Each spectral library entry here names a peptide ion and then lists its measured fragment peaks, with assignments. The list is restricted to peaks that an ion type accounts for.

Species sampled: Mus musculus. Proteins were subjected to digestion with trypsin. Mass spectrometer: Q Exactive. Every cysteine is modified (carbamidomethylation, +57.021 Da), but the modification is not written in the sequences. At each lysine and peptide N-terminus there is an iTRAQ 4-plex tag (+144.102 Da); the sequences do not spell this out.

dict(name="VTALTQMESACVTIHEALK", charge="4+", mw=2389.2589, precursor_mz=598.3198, peak_list={101.071: (133, "immonium Q"), 102.055: (102, "immonium E"), 104.053: (175, "immonium M"), 110.071: (244, "immonium H"), 133.043: (176, "immonium C(cam)"), 145.109: (179, "cleaved tag"), 212.103: (84, "internal-TQ-H2O"), 230.114: (77, "internal-TQ"), 232.111: (113, "internal-QM-CO"), 244.177: (96, "b1"), 260.106: (70, "internal-QM"), 261.090: (108, "internal-ME"), 267.109: (75, "internal-HE"), 291.215: (539, "y1"), 319.107: (112, "internal-SAC"), 343.143: (121, "internal-TQM-H2O"), 345.226: (154, "b2"), 361.154: (84, "internal-TQM"), 371.222: (282, "y5++"), 388.268: (353, "a3"), 398.252: (87, "b3-H2O"), 404.299: (285, "y2"), 416.263: (999, "b3"), 475.336: (446, "y3"), 478.288: (96, "y7++"), 501.353: (116, "a4"), 527.824: (96, "y8++"), 529.347: (647, "b4"), 586.369: (153, "y4-H2O"), 604.379: (436, "y4"), 607.839: (170, "y9++"), 612.384: (563, "b5-H2O"), 630.395: (125, "b5"), 643.357: (122, "y10++"), 686.873: (168, "y11++"), 740.443: (207, "b6-H2O"), 741.439: (719, "y5"), 751.395: (89, "y12++"), 758.454: (244, "b6"), 854.523: (182, "y6"), 955.570: (333, "y7"), 1054.639: (101, "y8")})
Probability correct: 99%

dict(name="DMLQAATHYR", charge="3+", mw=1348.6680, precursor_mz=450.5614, peak_list={101.071: (274, "immonium Q"), 110.071: (549, "immonium H"), 112.087: (93, "immonium R-NH3"), 136.076: (169, "immonium Y"), 145.109: (284, "cleaved tag"), 158.092: (241, "y1-NH3"), 175.119: (987, "y1"), 238.124: (349, "y3++"), 239.114: (264, "internal-TH"), 260.136: (585, "b1"), 288.648: (102, "y4++"), 301.130: (131, "internal-HY"), 310.151: (117, "internal-ATH"), 321.155: (159, "y2-NH3"), 338.182: (514, "y2"), 363.182: (201, "a2"), 391.177: (999, "b2"), 402.177: (95, "internal-THY"), 458.215: (173, "y3-NH3"), 475.241: (435, "y3"), 476.269: (347, "a3"), 504.261: (966, "b3"), 576.289: (562, "y4"), 632.320: (486, "b4"), 647.326: (405, "y5"), 703.356: (147, "b5"), 718.364: (364, "y6"), 829.397: (102, "y7-NH3")})
Probability correct: 99%

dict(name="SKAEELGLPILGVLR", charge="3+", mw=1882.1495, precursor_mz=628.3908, peak_list={145.109: (126, "cleaved tag"), 175.119: (210, "y1"), 183.149: (280, "internal-LP-CO"), 211.144: (132, "internal-LP"), 270.181: (38, "internal-LGV"), 271.176: (54, "y2-NH3"), 324.228: (39, "internal-LPI"), 352.713: (190, "b4++"), 381.249: (50, "internal-LGLP"), 384.260: (82, "y7++"), 417.234: (426, "b5++"), 444.293: (210, "y4"), 473.776: (165, "b6++"), 493.280: (36, "b7-H2O++"), 502.287: (721, "b7++"), 504.337: (40, "b2"), 557.377: (483, "y5"), 558.830: (94, "b8++"), 575.377: (59, "b3"), 670.462: (214, "y6"), 704.419: (125, "b4"), 750.488: (48, "y7-NH3"), 767.514: (999, "y7"), 805.468: (60, "a5"), 833.462: (226, "b5"), 937.620: (158, "y9"), 946.547: (107, "b6"), 1003.568: (370, "b7"), 1088.659: (42, "a8"), 1116.654: (63, "b8")})
Probability correct: 99%

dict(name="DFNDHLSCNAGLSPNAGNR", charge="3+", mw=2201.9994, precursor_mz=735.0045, peak_list={110.071: (484, "immonium H"), 145.108: (217, "cleaved tag"), 158.093: (76, "y1-NH3"), 175.119: (212, "y1"), 186.087: (44, "internal-NA"), 212.103: (85, "internal-PN"), 248.069: (48, "internal-SC"), 260.136: (143, "b1"), 283.140: (57, "internal-PNA"), 289.161: (46, "y2"), 346.183: (49, "y3"), 378.166: (41, "b5-H2O++"), 387.170: (396, "b5++"), 417.219: (67, "y4"), 443.711: (76, "b6++"), 478.224: (74, "b7-H2O++"), 487.229: (132, "b7++"), 514.238: (73, "y5-NH3"), 521.246: (153, "b3"), 531.263: (68, "y5"), 558.239: (48, "b8-H2O++"), 567.244: (44, "b8++"), 611.288: (88, "y6-NH3"), 619.248: (43, "b4-NH3"), 624.265: (95, "b9++"), 628.316: (281, "y6"), 636.275: (999, "b4"), 715.347: (205, "y7"), 745.339: (125, "a5"), 755.325: (43, "b5-H2O"), 773.333: (241, "b5"), 828.430: (87, "y8"), 885.453: (229, "y9"), 956.489: (93, "y10"), 1053.511: (42, "y11-NH3"), 1070.537: (58, "y11"), 1317.595: (92, "y13")})
Probability correct: 99%